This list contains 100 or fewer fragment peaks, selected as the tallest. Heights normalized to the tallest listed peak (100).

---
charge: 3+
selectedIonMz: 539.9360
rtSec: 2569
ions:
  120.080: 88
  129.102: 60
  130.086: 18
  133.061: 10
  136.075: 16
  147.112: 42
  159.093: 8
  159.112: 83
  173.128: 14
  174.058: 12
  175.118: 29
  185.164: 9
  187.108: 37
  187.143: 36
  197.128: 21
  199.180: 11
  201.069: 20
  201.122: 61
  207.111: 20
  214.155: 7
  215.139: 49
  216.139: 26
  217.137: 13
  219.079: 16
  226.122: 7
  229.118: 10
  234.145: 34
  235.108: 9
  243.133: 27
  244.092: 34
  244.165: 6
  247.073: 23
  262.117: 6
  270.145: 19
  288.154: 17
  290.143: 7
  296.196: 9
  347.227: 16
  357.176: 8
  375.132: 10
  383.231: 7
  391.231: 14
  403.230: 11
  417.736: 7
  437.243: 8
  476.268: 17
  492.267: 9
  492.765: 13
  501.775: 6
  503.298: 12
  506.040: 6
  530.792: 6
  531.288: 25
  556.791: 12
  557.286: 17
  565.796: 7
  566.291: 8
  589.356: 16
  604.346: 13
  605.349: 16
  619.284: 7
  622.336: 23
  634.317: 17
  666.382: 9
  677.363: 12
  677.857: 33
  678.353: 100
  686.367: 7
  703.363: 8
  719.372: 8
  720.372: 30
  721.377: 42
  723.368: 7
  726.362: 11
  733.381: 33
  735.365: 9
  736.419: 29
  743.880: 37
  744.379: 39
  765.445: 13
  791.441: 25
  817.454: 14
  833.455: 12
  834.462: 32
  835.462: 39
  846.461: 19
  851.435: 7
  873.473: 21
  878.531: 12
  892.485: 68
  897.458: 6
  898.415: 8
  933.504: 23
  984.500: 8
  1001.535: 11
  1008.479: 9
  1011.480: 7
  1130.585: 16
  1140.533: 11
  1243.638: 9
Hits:
1. MDQLEQHFIELSK (99%)
Modified residues: none
Error: -0.4 ppm
Taxon: Caenorhabditis elegans
Order not fixed by the main ion series: none
Explained peaks:
| m/z | ion |
|---|---|
| 120.080 | F immonium |
| 129.102 | y1-H2O+ |
| 130.086 | y1-NH3+ |
| 147.112 | y1+ |
| 219.079 | a2+ |
| 234.145 | y2+ |
| 247.073 | b2+ |
| 347.227 | y3+ |
| 357.176 | int DQL |
| 375.132 | b3+ |
| 437.243 | y7++ |
| 476.268 | y4+ |
| 492.267 | y8-H2O++ |
| 492.765 | y8-NH3++ |
| 556.791 | y9-H2O++ |
| 557.286 | y9-NH3++ |
| 565.796 | y9++ |
| 589.356 | y5+ |
| 622.336 | y10++ |
| 677.363 | y11-H2O++ |
| 677.857 | y11-NH3++ |
| 686.367 | y11++ |
| 735.365 | y12-NH3++ |
| 736.419 | y6+ |
| 743.880 | y12++ |
| 744.379 | y12++ M+1 |
| 873.473 | y7+ |
| 984.500 | y8-NH3+ |
| 1001.535 | y8+ |
| 1130.585 | y9+ |

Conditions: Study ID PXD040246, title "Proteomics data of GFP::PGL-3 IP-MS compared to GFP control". Source species: Caenorhabditis elegans. Embryo extracts incubated with GFP-Trap beads, washed, boiled in SDS buffer, SDS-PAGE and in-gel digestion; nanoLC (C18, 73-min gradient) on Orbitrap Exploris 480 with FAIMS Pro (CV -45/-65), DDA, label-free quantification. Sample details: material: embryos; treatment: heat stress (26 °C); extract: GFP-Trap immunoprecipitation. Digestion protease: trypsin. Instrument: Orbitrap Exploris 480, HCD.